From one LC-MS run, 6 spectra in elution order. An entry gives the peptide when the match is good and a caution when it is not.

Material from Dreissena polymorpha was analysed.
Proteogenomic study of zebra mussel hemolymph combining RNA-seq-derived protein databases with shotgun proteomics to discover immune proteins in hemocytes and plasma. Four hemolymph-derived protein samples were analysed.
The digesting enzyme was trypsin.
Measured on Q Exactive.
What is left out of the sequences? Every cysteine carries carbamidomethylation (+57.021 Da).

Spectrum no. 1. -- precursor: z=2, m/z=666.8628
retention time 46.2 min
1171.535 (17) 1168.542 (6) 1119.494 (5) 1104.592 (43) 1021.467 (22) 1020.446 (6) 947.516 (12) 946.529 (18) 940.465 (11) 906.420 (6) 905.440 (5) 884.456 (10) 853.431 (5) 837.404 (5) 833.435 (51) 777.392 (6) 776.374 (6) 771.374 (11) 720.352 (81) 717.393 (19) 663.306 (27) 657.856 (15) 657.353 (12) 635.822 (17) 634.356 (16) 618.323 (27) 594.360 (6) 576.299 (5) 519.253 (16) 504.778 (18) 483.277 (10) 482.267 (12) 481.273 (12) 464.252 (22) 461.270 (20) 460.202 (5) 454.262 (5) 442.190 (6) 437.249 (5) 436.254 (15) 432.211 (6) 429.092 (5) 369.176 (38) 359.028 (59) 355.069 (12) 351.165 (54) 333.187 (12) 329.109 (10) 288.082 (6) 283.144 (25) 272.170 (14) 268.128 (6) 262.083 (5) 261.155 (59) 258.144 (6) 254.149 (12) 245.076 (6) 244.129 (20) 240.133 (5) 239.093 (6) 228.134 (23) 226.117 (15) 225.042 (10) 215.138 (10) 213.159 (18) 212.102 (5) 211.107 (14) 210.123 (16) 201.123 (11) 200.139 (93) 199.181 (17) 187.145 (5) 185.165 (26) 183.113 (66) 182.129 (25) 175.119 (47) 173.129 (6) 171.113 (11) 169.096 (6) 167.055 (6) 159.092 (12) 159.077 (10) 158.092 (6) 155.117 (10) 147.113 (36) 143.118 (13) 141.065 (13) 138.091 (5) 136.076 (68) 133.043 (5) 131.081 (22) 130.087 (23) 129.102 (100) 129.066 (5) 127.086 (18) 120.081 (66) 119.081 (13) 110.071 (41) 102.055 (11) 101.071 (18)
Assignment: QVGTLIGSDSINK selected as M+1, 0.99
Ion assignments:
| m/z | ion |
|---|---|
| 101.071 | a1 |
| 129.102 | y1-H2O |
| 130.087 | y1-NH3 |
| 147.113 | y1 |
| 200.139 | a2 |
| 210.123 | b2-H2O |
| 211.107 | b2-NH3 |
| 228.134 | b2 |
| 240.133 | int. VGT-H2O |
| 244.129 | y2-NH3 |
| 258.144 | int. VGT |
| 261.155 | y2 |
| 268.128 | b3-NH3 |
| 369.176 | b4-NH3 |
| 461.270 | y4 |
| 481.273 | b5-H2O |
| 482.267 | b5-NH3 |
| 576.299 | y5 |
| 594.360 | b6-H2O |
| 657.353 | precursor-H2O^2 |
| 657.856 | precursor-NH3^2 |
| 720.352 | y7 |
| 833.435 | y8 |
| 853.431 | b9-H2O |
| 940.465 | b10-H2O |
| 946.529 | y9 |
| 1104.592 | y11 |

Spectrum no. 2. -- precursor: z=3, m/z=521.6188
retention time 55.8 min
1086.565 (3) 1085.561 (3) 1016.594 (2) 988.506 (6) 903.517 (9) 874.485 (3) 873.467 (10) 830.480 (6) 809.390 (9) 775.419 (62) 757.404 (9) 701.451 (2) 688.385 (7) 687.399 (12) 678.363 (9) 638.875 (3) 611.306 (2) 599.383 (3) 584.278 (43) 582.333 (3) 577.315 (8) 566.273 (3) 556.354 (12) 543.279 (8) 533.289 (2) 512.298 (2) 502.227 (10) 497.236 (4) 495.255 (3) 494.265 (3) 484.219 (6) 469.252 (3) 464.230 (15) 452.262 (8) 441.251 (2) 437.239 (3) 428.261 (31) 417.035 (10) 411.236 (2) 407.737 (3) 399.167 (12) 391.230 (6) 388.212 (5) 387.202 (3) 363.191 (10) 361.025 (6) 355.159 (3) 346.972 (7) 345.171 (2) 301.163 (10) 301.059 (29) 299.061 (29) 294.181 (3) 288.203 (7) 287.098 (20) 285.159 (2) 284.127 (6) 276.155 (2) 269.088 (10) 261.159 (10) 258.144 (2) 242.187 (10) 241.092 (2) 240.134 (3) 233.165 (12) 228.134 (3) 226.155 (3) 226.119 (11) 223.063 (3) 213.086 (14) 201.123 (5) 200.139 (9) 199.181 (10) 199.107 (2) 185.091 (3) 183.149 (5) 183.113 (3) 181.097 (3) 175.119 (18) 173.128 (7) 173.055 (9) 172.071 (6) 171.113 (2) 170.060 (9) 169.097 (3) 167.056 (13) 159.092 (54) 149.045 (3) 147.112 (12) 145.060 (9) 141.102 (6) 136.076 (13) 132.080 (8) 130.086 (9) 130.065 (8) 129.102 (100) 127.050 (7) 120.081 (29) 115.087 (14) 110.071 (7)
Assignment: N[Deamidated]GNLFLKPTLTSEK, 0.85 or NGN[Deamidated]LFLKPTLTSEK, 0.15
Ion assignments (best match):
| m/z | ion |
|---|---|
| 120.081 | immonium F |
| 129.102 | y1-H2O |
| 130.086 | y1-NH3 |
| 145.060 | a2 |
| 147.112 | y1 |
| 173.055 | b2 |
| 258.144 | y2-H2O |
| 269.088 | b3-H2O |
| 276.155 | y2 |
| 287.098 | b3 |
| 345.171 | y3-H2O |
| 363.191 | y3 |
| 388.212 | y7^2 |
| 452.262 | y8^2 |
| 464.230 | y4 |
| 577.315 | y5 |
| 582.333 | y10^2 |
| 638.875 | y11^2 |
| 678.363 | y6 |
| 687.399 | y12-NH3^2 |
| 757.404 | y7-H2O |
| 775.419 | y7 |
| 903.517 | y8 |
| 1016.594 | y9 |

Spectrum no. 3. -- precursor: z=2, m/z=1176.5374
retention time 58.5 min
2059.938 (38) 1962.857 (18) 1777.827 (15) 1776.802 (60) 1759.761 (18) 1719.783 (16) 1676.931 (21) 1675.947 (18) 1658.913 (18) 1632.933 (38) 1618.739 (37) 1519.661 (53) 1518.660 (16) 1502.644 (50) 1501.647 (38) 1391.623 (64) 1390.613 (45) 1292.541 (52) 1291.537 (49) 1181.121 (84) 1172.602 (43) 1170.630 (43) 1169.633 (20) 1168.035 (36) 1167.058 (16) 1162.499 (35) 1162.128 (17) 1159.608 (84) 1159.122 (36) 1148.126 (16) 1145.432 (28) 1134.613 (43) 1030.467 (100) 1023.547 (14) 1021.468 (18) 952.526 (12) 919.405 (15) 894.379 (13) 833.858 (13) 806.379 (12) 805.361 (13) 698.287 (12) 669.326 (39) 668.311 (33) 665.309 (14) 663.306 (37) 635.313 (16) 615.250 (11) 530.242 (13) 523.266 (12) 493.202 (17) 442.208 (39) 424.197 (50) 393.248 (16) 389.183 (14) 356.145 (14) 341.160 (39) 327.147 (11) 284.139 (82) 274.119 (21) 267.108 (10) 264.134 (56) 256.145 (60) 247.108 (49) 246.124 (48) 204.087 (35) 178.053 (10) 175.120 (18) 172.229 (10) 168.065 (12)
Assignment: QYPWGTVQ[Deamidated]VENENHCDFVK selected as M+1, 0.80 or QYPWGTVQVENENHCDFVK selected as M+2, 0.05
Ion assignments (best match):
| m/z | ion |
|---|---|
| 264.134 | a2 |
| 274.119 | b2-H2O |
| 341.160 | int. PWG |
| 389.183 | b3 |
| 393.248 | y3 |
| 442.208 | int. PWGT |
| 615.250 | b5-NH3 |
| 668.311 | y5 |
| 805.361 | y6 |
| 833.858 | b14-NH3^2 |
| 919.405 | y7 |
| 1021.468 | y17-H2O^2 |
| 1030.467 | y17^2 |
| 1162.499 | y9 |
| 1291.537 | y10 |
| 1292.541 | y10 M+1 |
| 1390.613 | y11 |
| 1391.623 | y11 M+1 |
| 1501.647 | y12-H2O |
| 1502.644 | y12-NH3 |
| 1519.661 | y12 |
| 1618.739 | y13 |
| 1719.783 | y14 |
| 1759.761 | y15-NH3 |
| 1776.802 | y15 |
| 1962.857 | y16 |
| 2059.938 | y17 |

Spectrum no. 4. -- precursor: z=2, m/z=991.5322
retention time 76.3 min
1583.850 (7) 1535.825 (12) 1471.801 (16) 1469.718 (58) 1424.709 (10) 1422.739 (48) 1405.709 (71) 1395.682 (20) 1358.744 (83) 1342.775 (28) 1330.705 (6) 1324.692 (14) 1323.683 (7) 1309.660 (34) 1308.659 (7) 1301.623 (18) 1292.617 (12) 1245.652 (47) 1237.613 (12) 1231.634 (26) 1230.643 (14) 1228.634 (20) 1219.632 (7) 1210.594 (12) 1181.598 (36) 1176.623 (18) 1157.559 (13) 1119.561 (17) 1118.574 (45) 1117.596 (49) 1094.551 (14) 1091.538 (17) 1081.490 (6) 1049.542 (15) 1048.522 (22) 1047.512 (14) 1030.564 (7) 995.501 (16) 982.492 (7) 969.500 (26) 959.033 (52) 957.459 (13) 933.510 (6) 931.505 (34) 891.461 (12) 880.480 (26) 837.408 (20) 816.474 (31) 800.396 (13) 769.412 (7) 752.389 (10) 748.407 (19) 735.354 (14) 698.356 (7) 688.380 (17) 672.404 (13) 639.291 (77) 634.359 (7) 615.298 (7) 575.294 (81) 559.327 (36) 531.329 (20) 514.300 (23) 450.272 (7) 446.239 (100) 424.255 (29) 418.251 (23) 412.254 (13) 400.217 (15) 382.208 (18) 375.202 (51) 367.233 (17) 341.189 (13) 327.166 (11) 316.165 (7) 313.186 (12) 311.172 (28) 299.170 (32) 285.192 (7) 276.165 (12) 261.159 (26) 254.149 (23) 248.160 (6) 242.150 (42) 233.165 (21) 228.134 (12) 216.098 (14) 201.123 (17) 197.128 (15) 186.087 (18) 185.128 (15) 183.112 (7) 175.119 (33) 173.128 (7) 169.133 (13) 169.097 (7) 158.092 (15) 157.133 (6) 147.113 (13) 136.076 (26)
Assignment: FLNAILQSVDKIPYGM[Oxidation]R selected as M+1, 0.98
Ion assignments:
| m/z | ion |
|---|---|
| 136.076 | immonium Y |
| 158.092 | y1-NH3 |
| 175.119 | y1 |
| 233.165 | a2 |
| 261.159 | b2 |
| 299.170 | int. LNA |
| 375.202 | b3 |
| 412.254 | int. LNAI |
| 446.239 | b4 |
| 531.329 | a5 |
| 559.327 | b5 |
| 575.294 | y5-CH4SO |
| 639.291 | y5 |
| 672.404 | b6 |
| 688.380 | y6-CH4SO |
| 735.354 | y6-NH3 |
| 816.474 | y7-CH4SO |
| 880.480 | y7 |
| 931.505 | y8-CH4SO |
| 959.033 | precursor-CH4SO^2 |
| 995.501 | y8 |
| 1030.564 | y9-CH4SO |
| 1117.596 | y10-CH4SO |
| 1181.598 | y10 |
| 1245.652 | y11-CH4SO |
| 1292.617 | y11-NH3 |
| 1309.660 | y11 |
| 1342.775 | b12 |
| 1358.744 | y12-CH4SO |
| 1405.709 | y12-NH3 |
| 1422.739 | y12 |
| 1535.825 | y13 |

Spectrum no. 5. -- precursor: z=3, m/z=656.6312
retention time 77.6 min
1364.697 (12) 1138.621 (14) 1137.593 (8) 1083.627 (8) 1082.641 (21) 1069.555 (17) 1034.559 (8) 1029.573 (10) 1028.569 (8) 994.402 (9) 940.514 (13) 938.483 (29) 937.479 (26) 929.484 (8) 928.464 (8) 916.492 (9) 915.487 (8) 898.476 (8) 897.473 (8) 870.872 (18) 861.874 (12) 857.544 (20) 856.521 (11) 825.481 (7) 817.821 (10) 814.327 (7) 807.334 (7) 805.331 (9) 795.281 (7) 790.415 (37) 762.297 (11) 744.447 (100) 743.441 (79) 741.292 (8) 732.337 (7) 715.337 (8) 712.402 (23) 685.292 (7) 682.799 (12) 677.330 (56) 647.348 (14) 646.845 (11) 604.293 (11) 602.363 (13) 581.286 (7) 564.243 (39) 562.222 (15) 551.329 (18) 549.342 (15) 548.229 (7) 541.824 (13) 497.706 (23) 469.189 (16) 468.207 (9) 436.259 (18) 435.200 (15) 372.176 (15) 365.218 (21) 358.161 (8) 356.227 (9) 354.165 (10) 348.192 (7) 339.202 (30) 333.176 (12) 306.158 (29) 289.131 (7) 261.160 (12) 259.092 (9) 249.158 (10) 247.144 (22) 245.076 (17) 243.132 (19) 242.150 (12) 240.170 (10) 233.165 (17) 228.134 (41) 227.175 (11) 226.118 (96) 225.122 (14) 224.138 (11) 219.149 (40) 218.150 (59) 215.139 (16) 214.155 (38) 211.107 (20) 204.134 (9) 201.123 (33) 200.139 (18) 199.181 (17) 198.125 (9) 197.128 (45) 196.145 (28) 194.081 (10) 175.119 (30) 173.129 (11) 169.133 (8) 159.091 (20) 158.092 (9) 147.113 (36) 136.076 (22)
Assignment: VQIEELEDELQAAEDAK + a calcium ion in place of two protons (+37.947 Da) (site open), 0.90
Ion assignments:
| m/z | ion |
|---|---|
| 147.113 | y1 |
| 200.139 | a2 |
| 201.123 | y2-NH3 |
| 211.107 | b2-NH3 |
| 218.150 | y2 |
| 228.134 | b2 |
| 333.176 | y3 |
| 358.161 | y7-NH3^2 |
| 581.286 | b5-H2O |
| 604.293 | y6 |
| 685.292 | y12^2 |
| 741.292 | y13-NH3^2 |
| 805.331 | y14-H2O^2 |
| 814.327 | y14^2 |
| 861.874 | y15-H2O^2 |
| 870.872 | y15^2 |
| 994.402 | b8 |

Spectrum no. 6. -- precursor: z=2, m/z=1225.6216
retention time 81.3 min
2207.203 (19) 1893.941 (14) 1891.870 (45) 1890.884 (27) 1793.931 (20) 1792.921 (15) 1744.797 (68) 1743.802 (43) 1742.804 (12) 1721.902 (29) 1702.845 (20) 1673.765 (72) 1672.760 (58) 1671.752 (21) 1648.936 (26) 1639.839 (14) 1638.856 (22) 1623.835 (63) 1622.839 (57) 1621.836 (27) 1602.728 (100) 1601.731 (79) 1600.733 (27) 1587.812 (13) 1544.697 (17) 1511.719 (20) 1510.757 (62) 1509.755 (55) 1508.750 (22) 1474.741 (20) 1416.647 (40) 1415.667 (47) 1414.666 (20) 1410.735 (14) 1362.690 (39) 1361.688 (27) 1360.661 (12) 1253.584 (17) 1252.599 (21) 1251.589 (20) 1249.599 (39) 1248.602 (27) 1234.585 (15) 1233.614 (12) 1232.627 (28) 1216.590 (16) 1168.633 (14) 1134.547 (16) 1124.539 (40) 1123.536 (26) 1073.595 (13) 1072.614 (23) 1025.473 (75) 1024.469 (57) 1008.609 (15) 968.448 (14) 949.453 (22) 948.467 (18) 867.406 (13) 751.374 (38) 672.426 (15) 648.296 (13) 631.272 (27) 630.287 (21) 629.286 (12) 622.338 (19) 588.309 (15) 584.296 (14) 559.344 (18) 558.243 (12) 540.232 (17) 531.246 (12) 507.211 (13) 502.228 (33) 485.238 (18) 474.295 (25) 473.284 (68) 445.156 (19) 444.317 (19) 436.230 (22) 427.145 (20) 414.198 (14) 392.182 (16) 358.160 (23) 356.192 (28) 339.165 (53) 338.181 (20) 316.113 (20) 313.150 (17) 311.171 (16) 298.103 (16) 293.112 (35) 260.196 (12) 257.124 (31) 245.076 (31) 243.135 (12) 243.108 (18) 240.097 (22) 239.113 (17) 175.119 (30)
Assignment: NQPTNTAVLFLN[Deamidated]SVCTVDGQLR selected as M+2, 0.50 or NQPTN[Deamidated]TAVLFLNSVCTVDGQLR selected as M+2, 0.20 or NQPTNTAVLFLNSVCTVDGQLR selected as M+3, 0.15
Ion assignments (best match):
| m/z | ion |
|---|---|
| 175.119 | y1 |
| 243.108 | b2 |
| 473.284 | y4 |
| 588.309 | y5 |
| 948.467 | y8 |
| 1134.547 | y10 |
| 1249.599 | y11 |
| 1362.690 | y12 |
| 1509.755 | y13 |
| 1510.757 | y13 M+1 |
| 1622.839 | y14 |
| 1623.835 | y14 M+1 |
| 1721.902 | y15 |
| 1744.797 | b16-NH3 |
| 1792.921 | y16 |
| 1793.931 | y16 M+1 |
| 1893.941 | y17 |
Likely also present: QQVYEVDLNQCGPM[Oxidation]VLDALIK [z=2] - b2 257.124, y2 260.196, b3 356.192, y4 444.317, y5 559.344, b5 648.296, y6 672.426, y10 1072.614, y13 1474.741, y15 1702.845, b16 1890.884